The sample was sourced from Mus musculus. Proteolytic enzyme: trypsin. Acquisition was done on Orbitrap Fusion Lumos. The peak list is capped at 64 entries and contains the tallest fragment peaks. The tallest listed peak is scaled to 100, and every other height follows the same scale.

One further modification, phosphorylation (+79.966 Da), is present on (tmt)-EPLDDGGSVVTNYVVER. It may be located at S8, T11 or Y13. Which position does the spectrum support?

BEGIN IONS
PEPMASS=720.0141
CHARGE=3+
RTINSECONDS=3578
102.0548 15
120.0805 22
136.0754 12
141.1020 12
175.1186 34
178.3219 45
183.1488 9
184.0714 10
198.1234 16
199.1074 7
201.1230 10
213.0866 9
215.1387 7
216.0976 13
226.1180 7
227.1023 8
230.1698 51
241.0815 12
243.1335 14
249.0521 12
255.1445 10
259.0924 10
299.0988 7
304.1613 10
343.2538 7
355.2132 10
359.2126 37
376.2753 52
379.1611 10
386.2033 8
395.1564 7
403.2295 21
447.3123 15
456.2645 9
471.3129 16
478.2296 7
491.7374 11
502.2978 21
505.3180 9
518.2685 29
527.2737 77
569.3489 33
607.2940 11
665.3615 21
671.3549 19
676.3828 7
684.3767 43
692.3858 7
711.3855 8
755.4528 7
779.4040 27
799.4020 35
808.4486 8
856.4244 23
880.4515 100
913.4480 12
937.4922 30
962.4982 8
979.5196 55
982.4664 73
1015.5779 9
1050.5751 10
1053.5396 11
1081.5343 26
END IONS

Assigned site S8: (tmt)-EPLDDGGS(ph)VVTNYVVER. S8 accounts for y7 at 880.4515 and y8 at 979.5196, which T11 cannot do. Checked against y6 at 779.4040, y7 at 880.4515 and y8 at 979.5196: S8 fits, no fit for Y13.

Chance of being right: 99%
Ion assignments: 102.05 (immonium E) | 136.08 (immonium Y) | 175.12 (y1) | 201.12 (internal VT) | 216.10 (internal TN) | 230.17 (whole tag) | 304.16 (y2) | 359.21 (b1) | 379.16 (internal TNY) | 386.20 (y3-NH3) | 403.23 (y3) | 456.26 (b2) | 478.23 (internal VTNY) | 502.30 (y4) | 569.35 (b3) | 665.36 (y5) | 684.38 (b4) | 779.40 (y6) | 799.40 (b5) | 856.42 (b6) | 880.45 (y7) | 913.45 (b7) | 962.50 (y8-NH3) | 979.52 (y8) | 982.47 (b8-H3PO4) | 1081.53 (b9-H3PO4)